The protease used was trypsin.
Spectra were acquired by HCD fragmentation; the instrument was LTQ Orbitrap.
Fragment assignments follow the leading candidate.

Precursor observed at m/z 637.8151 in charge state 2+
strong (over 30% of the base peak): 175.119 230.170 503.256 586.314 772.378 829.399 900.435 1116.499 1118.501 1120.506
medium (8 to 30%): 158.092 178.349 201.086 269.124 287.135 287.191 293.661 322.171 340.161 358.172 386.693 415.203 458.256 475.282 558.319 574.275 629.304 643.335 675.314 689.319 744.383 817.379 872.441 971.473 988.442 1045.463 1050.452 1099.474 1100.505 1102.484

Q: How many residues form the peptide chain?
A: Residues: 11.

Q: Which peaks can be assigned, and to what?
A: 175.12 is y1, 503.26 is y5, 689.32 is y7, 817.38 is y8, 988.44 is y10, 287.19 is b1, 458.26 is b3, 586.31 is b4, 643.34 is b5, 772.38 is b6, 829.40 is b7, 900.44 is b8, 971.47 is b9, 158.09 is y1-NH3, 287.14 is y2-NH3, 358.17 is y3-NH3, 558.32 is a4, 744.38 is a6, 872.44 is a8, 629.30 is p-NH3²⁺, 201.09 is internal AE, 230.17 is intact tag

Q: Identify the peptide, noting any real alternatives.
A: [+229.1629]-GGNQGEGAAER 0.99

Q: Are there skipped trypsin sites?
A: The peptide contains none.